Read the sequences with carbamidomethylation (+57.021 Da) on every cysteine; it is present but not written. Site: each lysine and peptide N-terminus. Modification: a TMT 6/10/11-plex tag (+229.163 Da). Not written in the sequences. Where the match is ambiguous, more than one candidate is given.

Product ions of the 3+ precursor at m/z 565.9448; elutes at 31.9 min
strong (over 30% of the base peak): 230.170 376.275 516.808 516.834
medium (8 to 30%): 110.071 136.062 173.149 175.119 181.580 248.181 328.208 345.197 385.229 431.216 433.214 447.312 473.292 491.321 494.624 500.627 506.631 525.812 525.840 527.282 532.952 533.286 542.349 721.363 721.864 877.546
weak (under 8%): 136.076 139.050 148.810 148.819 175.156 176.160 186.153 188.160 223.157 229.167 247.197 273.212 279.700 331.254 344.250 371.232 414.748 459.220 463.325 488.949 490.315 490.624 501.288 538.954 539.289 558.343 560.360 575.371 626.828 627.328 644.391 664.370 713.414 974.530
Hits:
  RSLS[Phospho]NSS[Phospho]QAK 60%
  RSLS[Phospho]NS[Phospho]SQAK 15%
  RS[Phospho]LSNSS[Phospho]QAK 15%
The peaks do not settle the modification site.
Organism: Plasmodium falciparum
Fragment assignments for the first candidate: tag ion (230.170), b4-H3PO4++ (328.208), y1+ (376.275), b5-H3PO4++ (385.229), y2+ (447.312), p-H3PO4+++ (533.286), y3-NH3+ (558.343), y3+ (575.371), y4-H3PO4+ (644.391)

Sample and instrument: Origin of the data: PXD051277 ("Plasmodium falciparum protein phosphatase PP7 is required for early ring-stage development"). Species: Plasmodium falciparum 3D7. Experimental condition: strain: 3D7 DiCre PP7-HA:loxP; material: schizonts (saponin-lysed parasite pellet); medium: RPMI 1640 with Albumax II in human erythrocytes; extract: SMOAC phosphopeptide enrichment, basic reversed-phase fractionation; tmt channels: vehicle (DMSO) vs rapamycin-induced PP7 disruption, 5 each; fraction: fraction 4. Digestion: trypsin. The fragmentation method was HCD, and the measurements were made on Orbitrap Eclipse.